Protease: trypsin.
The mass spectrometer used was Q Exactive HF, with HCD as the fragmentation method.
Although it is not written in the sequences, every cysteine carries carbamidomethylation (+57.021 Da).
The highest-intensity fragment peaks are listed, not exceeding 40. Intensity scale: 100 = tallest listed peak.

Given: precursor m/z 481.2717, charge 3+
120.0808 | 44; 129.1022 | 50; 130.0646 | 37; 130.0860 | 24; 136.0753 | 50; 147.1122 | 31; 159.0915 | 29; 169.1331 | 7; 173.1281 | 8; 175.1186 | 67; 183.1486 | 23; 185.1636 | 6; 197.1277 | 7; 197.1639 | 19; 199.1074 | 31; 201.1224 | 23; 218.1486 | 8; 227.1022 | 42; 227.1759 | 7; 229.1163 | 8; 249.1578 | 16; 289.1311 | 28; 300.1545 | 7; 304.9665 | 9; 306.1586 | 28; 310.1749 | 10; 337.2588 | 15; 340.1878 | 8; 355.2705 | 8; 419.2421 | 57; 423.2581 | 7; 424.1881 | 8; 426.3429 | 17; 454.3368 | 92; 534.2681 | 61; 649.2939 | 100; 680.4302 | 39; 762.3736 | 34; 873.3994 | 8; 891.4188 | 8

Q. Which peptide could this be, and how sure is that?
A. KLLVPEIDDIMR [0.99]

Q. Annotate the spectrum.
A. b3-H2O++ at 169.1331 | y1+ at 175.1186 | int VP at 197.1277 | int PE-CO at 199.1074 | int ID-CO at 201.1224 | int PE at 227.1022 | int LL at 227.1759 | int ID at 229.1163 | y2-NH3+ at 289.1311 | y2+ at 306.1586 | b3-H2O+ at 337.2588 | int PEI at 340.1878 | b3+ at 355.2705 | y3+ at 419.2421 | a4+ at 426.3429 | b4+ at 454.3368 | y4+ at 534.2681 | y5+ at 649.2939 | b6+ at 680.4302 | y6+ at 762.3736 | y7+ at 891.4188